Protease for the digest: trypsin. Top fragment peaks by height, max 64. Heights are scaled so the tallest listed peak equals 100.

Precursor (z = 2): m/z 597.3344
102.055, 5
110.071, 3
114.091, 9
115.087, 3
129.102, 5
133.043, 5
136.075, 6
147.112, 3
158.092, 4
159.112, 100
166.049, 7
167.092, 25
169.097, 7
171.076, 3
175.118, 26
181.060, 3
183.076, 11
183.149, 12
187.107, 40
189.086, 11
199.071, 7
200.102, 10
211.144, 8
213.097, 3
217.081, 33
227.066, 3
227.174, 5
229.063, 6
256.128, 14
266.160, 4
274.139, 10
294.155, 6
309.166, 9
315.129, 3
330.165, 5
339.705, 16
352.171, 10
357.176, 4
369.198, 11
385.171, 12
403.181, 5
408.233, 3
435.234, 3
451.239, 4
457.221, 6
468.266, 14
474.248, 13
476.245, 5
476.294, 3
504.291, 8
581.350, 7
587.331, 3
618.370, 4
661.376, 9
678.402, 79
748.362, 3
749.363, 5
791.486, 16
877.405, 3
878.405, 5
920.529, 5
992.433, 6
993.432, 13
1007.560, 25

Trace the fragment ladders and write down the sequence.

For precursor m/z 597.3344 and charge 2+: neutral mass 1192.654 Da.

y ladder as read from the C-terminus, with water plus a proton (19.018) as the base:
y1 175.118: +156.100 = R
y2 369.198: +194.080 = H(+57.02)
y3 468.266: +99.068 = V
y4 581.350: +113.084 = L/I
y5 678.402: +97.052 = P
y6 791.486: +113.084 = L/I
y7 920.529: +129.043 = E
y8 1007.560: +87.031 = S
The whole peptide (MH+) lies 186.10 above the last y ion, matching possibly S + V

b fragments, read from the N-terminus, starting with one proton (1.007):
b2 187.107: +186.100 = possibly S + V
b3 274.139: +87.032 = S
b4 403.181: +129.042 = E

Sequence with mass gaps: [186.100 Da]SELPLVH[Carbamidomethyl]R. L is written for L/I.

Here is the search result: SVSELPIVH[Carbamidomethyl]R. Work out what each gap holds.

The gap of 186.100 is SV, calculated 186.100.
Total: 1192.656 Da calculated, 1192.654 Da from the precursor.

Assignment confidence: fairly confident
Peak labels: 102.055 -> Imm-E; 110.071 -> Imm-H; 158.092 -> y1-NH3; 159.112 -> a2; 169.097 -> b2-H2O; 175.118 -> y1; 183.149 -> internal LP-CO; 187.107 -> b2; 189.086 -> internal SE-CO; 199.071 -> internal SE-H2O; 211.144 -> internal LP; 217.081 -> internal SE; 256.128 -> b3-H2O; 266.160 -> internal VH[Carbamidomethyl]-CO; 274.139 -> b3; 294.155 -> internal VH[Carbamidomethyl]; 330.165 -> internal SEL; 339.705 -> y5²⁺; 352.171 -> y2-NH3; 369.198 -> y2; 385.171 -> b4-H2O; 403.181 -> b4; 451.239 -> y3-NH3; 468.266 -> y3; 504.291 -> internal PIVH[Carbamidomethyl]; 581.350 -> y4; 661.376 -> y5-NH3; 678.402 -> y5; 791.486 -> y6; 920.529 -> y7; 1007.560 -> y8